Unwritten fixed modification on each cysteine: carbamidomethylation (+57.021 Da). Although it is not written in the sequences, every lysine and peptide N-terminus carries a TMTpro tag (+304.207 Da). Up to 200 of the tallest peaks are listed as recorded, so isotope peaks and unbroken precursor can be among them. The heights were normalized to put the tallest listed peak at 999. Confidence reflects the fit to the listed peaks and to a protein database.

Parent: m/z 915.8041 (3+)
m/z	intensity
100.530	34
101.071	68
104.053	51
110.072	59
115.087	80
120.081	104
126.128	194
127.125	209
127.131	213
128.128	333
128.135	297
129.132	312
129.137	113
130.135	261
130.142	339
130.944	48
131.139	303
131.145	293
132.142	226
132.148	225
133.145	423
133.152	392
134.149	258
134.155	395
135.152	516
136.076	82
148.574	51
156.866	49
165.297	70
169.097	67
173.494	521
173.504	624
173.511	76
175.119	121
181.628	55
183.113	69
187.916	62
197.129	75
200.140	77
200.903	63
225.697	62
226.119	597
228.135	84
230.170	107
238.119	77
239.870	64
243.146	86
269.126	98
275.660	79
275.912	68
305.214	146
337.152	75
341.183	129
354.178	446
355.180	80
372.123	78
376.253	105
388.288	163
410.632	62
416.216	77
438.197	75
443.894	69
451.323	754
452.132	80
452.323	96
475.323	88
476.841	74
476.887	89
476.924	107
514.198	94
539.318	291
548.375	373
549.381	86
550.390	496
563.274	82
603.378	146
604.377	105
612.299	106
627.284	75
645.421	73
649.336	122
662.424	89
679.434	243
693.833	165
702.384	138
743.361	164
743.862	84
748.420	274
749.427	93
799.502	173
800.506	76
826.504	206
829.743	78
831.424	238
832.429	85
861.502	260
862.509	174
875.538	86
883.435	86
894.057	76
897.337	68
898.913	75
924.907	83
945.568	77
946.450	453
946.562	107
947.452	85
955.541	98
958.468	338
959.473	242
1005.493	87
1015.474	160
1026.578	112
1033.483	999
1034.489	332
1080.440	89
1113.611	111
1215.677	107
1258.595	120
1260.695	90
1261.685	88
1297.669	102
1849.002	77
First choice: AYYEDSPQQVFSAEFEVK
Assignment confidence: confident
Other contenders: none close
Modified residues: only the fixed ones | Formula: C114[13C]14H187N23[15N]4O39 | Precursor error: +2.7 ppm | Matched intensity: 55% | Bond coverage: 15 of 17 | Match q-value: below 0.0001 | From protein: Complement C3 (C3, Q2UVX4) | Residues: 207-224 | Taxon: Bos taurus | Observed mass: 2744.390 Da | Residues the ladder does not order: P7-Q8, Q9-V10
Ions assigned: b6 at 1033.483; y1 at 451.323; reporter ion at 135.152; y2 at 550.390; b5 at 946.450; int. PQQ at 354.178; reporter ion at 133.145; reporter ion at 134.155; reporter ion at 133.152; reporter ion at 130.142; reporter ion at 128.128; b6 iso1 at 1034.489; reporter ion at 129.132; reporter ion at 131.139; reporter ion at 128.135; reporter ion at 131.145; b2 at 539.318; reporter ion at 130.135; reporter ion at 134.149; y3 at 679.434; b4 at 831.424; reporter ion at 132.142; reporter ion at 132.148; reporter ion at 127.131; reporter ion at 127.125; y4 at 826.504; reporter ion at 126.128; b6-H2O at 1015.474; intact tag at 305.214; b3 at 702.384; b8 at 1258.595; reporter ion at 129.137; y6 at 1026.578; y7 at 1113.611; b1 at 376.253; immonium F at 120.081; y5 at 955.541; y1 iso1 at 452.323; y8 at 1260.695; a6 at 1005.493; b4 iso1 at 832.429; b5 iso1 at 947.452; immonium Y at 136.076; int. PQQ iso1 at 355.180; immonium Q at 101.071

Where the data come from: In terms of species, the sample is from Mus musculus. Cleavage enzyme: trypsin. The spectra come from Orbitrap Fusion, and fragmentation was by HCD.